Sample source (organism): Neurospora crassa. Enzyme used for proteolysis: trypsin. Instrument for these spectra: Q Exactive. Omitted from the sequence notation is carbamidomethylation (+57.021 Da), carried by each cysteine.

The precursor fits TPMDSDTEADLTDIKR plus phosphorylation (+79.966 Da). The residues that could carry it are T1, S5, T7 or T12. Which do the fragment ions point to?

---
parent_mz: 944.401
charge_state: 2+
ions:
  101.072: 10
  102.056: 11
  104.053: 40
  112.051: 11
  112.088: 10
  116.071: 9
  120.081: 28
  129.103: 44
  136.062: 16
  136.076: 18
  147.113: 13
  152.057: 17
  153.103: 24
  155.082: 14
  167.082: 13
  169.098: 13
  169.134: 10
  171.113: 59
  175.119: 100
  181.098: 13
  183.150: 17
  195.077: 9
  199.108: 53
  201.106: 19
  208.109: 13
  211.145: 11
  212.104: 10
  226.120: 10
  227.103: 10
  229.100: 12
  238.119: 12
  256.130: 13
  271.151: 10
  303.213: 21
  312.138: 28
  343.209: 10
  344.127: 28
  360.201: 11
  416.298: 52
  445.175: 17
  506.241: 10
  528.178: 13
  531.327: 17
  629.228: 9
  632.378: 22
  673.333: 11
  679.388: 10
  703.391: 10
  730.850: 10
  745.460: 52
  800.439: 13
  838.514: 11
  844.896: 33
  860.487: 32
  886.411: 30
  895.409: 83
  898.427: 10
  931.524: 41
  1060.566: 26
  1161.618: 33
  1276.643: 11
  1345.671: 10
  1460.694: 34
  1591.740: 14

With the modification at S5, the peptide reads TPMDS(+79.97)DTEADLTDIKR. y10+ at 1161.618 and y11+ at 1276.643 can be matched with the modification on S5, but not with it on T7. The ions b2+ at 199.108 and b4+ at 445.175 fit S5 and not T1. When tested against y6+ at 745.460, y8+ at 931.524 and y10+ at 1161.618, the placement at S5 holds and the placement at T12 does not.

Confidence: 0.99
Explained peaks: 175.119 (y1+); 303.213 (y2+); 416.298 (y3+); 531.327 (y4+); 632.378 (y5+); 745.460 (y6+); 860.487 (y7+); 931.524 (y8+); 1060.566 (y9+); 1161.618 (y10+); 1276.643 (y11+); 199.108 (b2+); 445.175 (b4+); 1345.671 (y12-H3PO4+); 673.333 (y12-H3PO4++); 1460.694 (y13-H3PO4+); 730.850 (y13-H3PO4++); 1591.740 (y14-H3PO4+); 844.896 (y15-H3PO4++); 181.098 (b2-H2O+); 312.138 (b3-H2O+); 629.228 (b6-H3PO4+); 171.113 (a2+); 895.409 (precursor-H3PO4++); 201.106 (internal-PM-CO); 229.100 (internal-PM); 344.127 (internal-PMD); 102.056 (immonium E); 104.053 (immonium M); 112.088 (immonium R-NH3)